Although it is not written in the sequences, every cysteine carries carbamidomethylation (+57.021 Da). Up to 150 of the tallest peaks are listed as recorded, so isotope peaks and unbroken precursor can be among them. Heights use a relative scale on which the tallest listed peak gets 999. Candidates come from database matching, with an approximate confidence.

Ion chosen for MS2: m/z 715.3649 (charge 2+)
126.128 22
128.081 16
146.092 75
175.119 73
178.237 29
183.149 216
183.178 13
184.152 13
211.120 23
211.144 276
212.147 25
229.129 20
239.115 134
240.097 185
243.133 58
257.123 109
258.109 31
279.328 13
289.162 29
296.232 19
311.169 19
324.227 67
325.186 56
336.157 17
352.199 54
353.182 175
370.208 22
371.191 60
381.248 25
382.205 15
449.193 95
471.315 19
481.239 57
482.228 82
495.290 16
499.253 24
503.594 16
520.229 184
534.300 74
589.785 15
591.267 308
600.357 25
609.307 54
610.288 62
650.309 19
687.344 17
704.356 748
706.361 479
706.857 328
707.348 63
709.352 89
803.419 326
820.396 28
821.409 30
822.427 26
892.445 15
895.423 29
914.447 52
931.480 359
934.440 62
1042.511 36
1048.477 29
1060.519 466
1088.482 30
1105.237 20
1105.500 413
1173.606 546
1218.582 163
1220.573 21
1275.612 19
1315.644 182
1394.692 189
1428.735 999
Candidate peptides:
1. QQLEQVLAACGGR [secure]
Elemental formula: C58H100N20O20S | Calculated monoisotopic mass: 1428.7143 Da | Precursor mass error: +0.6 ppm | Explained intensity: 60% | Bond coverage: 10 of 12 | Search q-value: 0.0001 | Protein's organism: Trichoplusia ni | Observed mass: 1428.715 Da | Stretches of unproven order: none
Matched peaks: 175.119 y1, 289.162 y3, 449.193 y4, 520.229 y5, 591.267 y6, 704.356 y7, 803.419 y8, 931.480 y9, 1060.519 y10, 1173.606 y11, 257.123 b2, 370.208 b3, 499.253 b4, 914.447 y9-17, 1042.511 y10-18, 239.115 b2-18, 240.097 b2-17, 352.199 b3-18, 353.182 b3-17, 481.239 b4-18, 482.228 b4-17, 610.288 b5-17, 709.352 b6-17, 822.427 b7-17, 229.129 a2, 706.361 p-18(2+), 243.133 internal LE, 258.109 internal EQ, 371.191 internal QLE, 706.857 p-18(2+) iso1

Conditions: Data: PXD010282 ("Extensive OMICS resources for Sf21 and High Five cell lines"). The study's record names Spodoptera frugiperda and Trichoplusia ni. Experimental condition: strain: High Five; material: cells; extract: tryptic peptides, high pH reversed-phase prefractionated; method: MaxQuant Andromeda peak list, HCD FTMS. Protein digestion was performed with trypsin. Fragment m/z values are singly charged equivalents where a charge could be assigned, and as recorded otherwise.